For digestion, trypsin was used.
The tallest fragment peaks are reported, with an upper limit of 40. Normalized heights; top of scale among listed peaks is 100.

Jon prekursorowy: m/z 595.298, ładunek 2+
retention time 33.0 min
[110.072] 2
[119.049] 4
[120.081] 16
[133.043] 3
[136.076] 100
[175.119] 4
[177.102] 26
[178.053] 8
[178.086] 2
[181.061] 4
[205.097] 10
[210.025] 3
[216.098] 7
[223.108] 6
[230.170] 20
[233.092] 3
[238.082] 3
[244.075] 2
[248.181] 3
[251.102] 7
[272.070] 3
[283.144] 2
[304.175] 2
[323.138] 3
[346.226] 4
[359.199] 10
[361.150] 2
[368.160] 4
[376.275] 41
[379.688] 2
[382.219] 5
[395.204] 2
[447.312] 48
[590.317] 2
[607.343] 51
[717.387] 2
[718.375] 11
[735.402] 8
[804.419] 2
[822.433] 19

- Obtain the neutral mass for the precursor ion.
  1188.581 Da, the result of (m/z minus 1.00728) times 2.

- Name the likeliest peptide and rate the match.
  GFYSQC(cam)AK(tmt) (high, 99%)

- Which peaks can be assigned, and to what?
  immonium F 120.081 | immonium C(cam) 133.043 | immonium Y 136.076 | a2 177.102 | b2 205.097 | int. SQ 216.098 | int. YS-28 223.108 | cleaved tag 230.170 | int. YS-18 233.092 | int. YS 251.102 | b3 368.160 | y1 376.275 | y2 447.312 | y3-17 590.317 | y3 607.343 | y4-18 717.387 | y4-17 718.375 | y4 735.402 | y5-18 804.419 | y5 822.433

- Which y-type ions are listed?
  y1, y2, y3, y4 and y5.

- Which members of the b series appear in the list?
  b2 and b3.

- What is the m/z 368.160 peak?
  The ion observed at m/z 368.160 is b3. It represents the first 3 residues (GFY), charge 1+.

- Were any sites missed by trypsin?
  No missed cleavages.